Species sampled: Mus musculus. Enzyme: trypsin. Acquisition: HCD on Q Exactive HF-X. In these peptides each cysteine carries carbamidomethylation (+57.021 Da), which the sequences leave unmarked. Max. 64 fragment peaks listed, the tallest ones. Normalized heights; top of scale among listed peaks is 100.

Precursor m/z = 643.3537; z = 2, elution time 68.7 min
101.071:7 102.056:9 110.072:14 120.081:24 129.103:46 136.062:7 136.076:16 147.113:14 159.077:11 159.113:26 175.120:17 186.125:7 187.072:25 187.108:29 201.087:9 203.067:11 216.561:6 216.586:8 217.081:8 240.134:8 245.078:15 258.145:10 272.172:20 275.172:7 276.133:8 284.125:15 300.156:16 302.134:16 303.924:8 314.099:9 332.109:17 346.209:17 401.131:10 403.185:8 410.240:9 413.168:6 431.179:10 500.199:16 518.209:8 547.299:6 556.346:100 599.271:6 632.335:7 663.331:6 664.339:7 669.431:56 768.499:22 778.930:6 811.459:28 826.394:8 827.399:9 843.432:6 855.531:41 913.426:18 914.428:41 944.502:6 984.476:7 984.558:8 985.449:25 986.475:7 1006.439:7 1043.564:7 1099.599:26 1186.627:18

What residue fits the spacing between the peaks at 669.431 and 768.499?
It works out to 99.068, which fits valine (V) (residue mass 99.068).

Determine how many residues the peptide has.
The peptide is 12 residues long.

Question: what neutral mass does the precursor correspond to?
Computed: 1284.693 Da. Method: (m/z − 1.00728) × 2.

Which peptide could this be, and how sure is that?
1) VSDESVLPLAQK (prob. 99%)

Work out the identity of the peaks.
{"101.071": "Q immonium", "102.056": "E immonium", "129.103": "y1-H2O", "147.113": "y1", "159.113": "a2", "187.108": "b2", "203.067": "internal-SD", "217.081": "internal-ES", "245.078": "internal-DE", "258.145": "y2-NH3", "275.172": "y2", "284.125": "b3-H2O", "302.134": "b3", "314.099": "internal-SDE-H2O", "332.109": "internal-SDE", "346.209": "y3", "403.185": "a4", "410.240": "internal-PLAQ", "413.168": "b4-H2O", "431.179": "b4", "500.199": "b5-H2O", "518.209": "b5", "556.346": "y5", "599.271": "b6-H2O", "669.431": "y6", "768.499": "y7", "855.531": "y8", "1099.599": "y10", "1186.627": "y11"}

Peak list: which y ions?
y1, y2, y3, y5, y6, y7, y8, y10 and y11.

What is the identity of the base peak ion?
At m/z 556.346: y5, corresponding to the last 5 residues (PLAQK), charge 1+.

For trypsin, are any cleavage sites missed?
No missed sites.

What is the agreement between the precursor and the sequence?
The theoretical value, m/z 643.3535, yields a relative error of +0.2 ppm.